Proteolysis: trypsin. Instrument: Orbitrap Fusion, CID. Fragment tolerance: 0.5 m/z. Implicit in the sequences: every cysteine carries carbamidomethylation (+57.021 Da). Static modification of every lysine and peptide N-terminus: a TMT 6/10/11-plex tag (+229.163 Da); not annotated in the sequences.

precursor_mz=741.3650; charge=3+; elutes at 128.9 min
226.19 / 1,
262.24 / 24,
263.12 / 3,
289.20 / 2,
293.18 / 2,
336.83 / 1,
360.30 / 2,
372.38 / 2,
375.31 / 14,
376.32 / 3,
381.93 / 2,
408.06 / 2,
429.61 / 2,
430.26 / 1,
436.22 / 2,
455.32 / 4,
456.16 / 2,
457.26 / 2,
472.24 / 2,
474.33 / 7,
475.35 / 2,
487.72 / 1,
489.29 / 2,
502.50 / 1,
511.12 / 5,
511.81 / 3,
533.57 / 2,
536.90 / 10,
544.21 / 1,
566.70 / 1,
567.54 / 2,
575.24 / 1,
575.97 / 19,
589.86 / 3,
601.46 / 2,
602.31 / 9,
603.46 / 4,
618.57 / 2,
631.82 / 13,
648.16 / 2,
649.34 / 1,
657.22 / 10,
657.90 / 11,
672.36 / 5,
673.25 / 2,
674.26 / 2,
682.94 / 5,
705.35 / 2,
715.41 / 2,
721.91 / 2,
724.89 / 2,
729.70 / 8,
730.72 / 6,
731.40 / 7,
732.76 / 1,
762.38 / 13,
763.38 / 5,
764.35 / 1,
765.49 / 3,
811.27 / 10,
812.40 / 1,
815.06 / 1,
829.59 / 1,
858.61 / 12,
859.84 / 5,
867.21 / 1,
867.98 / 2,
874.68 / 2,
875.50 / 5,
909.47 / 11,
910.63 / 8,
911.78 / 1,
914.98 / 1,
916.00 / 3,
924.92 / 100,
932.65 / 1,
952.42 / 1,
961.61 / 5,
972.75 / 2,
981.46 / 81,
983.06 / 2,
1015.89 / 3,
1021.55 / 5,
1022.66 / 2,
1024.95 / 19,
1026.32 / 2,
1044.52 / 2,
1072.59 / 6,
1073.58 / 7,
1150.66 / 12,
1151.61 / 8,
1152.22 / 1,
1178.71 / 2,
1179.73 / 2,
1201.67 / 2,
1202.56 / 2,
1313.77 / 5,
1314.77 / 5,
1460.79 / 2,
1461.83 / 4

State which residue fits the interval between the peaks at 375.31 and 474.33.
Between the peaks lies a gap of 99.02, matching valine (V), for which the residue mass is 99.07.

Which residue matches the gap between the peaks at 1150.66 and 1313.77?
The spacing of 163.11 matches tyrosine (Y), whose residue mass is 163.06.

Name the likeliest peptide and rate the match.
1. INSQADYEYFCQVLSR 99%

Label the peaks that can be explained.
262.24 = y2, 375.31 = y3, 376.32 = y3 isotope, 455.32 = y7 2+, 474.33 = y4, 475.35 = y4 isotope, 536.90 = y8 2+, 575.97 = b8 2+, 602.31 = y5, 603.46 = y5 isotope, 657.22 = b9 2+, 672.36 = b4, 673.25 = b4 isotope, 682.94 = y10 2+, 762.38 = y6, 763.38 = y6 isotope, 811.27 = b11 2+, 858.61 = b6, 909.47 = y7, 910.63 = y7 isotope, 924.92 = b13 2+, 981.46 = b14 2+, 1021.55 = b7, 1022.66 = b7 isotope, 1024.95 = b15 2+, 1072.59 = y8, 1150.66 = b8, 1151.61 = b8 isotope, 1201.67 = y9, 1202.56 = y9 isotope, 1313.77 = b9, 1460.79 = b10

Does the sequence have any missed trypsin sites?
It has none.